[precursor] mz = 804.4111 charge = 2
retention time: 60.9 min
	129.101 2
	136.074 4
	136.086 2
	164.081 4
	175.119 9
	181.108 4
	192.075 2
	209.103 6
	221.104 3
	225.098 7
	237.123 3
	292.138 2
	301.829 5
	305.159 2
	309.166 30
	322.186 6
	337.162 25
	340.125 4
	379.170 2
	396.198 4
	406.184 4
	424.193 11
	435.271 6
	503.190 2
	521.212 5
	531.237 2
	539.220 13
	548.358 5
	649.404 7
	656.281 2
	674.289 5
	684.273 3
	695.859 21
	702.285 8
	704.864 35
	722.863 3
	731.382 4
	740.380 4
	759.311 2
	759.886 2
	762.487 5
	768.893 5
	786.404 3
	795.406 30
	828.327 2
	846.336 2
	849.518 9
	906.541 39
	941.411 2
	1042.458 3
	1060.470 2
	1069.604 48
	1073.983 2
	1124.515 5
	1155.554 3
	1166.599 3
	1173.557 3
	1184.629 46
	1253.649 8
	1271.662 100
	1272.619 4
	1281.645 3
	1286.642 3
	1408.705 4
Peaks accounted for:
y1+ +R	175.119
y2+ +F	322.186
y3+ +L	435.271
y4+ +L	548.358
y5+ +T	649.404
y6+ +L	762.487
y7+ +S	849.518
y8+ +G	906.541
y9+ +Y	1069.604
y10+ +D	1184.629
y11+ +S	1271.662
y12++ +H	704.864
y13++ +A	740.380
y14++ +G	768.893
b4+	337.162
b5+ +S	424.193
b6+ +D	539.220
b7+ +Y	702.285
b8+ +G	759.311
b9+ +S	846.336
b11+ +LT	1060.470
b12+ +L	1173.557
b13+ +L	1286.642
y2-NH3+	305.159
y11-H2O+	1253.649
y12-H2O++	695.859
y13-H2O++	731.382
y14-H2O++	759.886
b5-H2O+	406.184
b6-H2O+	521.212
b7-H2O+	684.273
b9-H2O+	828.327
b10-H2O+	941.411
b11-H2O+	1042.458
a4+	309.166
a5+	396.198
a7+	674.289
parent-H2O++	795.406
AH-CO internal	181.108
AH internal	209.103
HS internal	225.098
HSD internal	340.125
HSDY internal	503.190
immonium Y	136.074
Proposed peptides:
#1 AGAHSDYGSLTLLFR - 99%
PTMs: none
Monoisotopic mass: 1606.8104 Da
Mass error: -1.7 ppm
Cleavages seen: 14 of 14
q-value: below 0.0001
Taxon: Sordaria macrospora
Observed mass: 1606.808 Da

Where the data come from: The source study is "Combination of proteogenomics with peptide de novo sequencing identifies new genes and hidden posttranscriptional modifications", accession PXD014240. Source organism: Sordaria macrospora. Experimental condition: strain: R19027 (wild type); genotype: wild type; genome: PRJNA391581; material: mycelium; time: 7 days; medium: BMM liquid medium; method: trypsin digestion, pH 8. The proteins underwent trypsin digestion.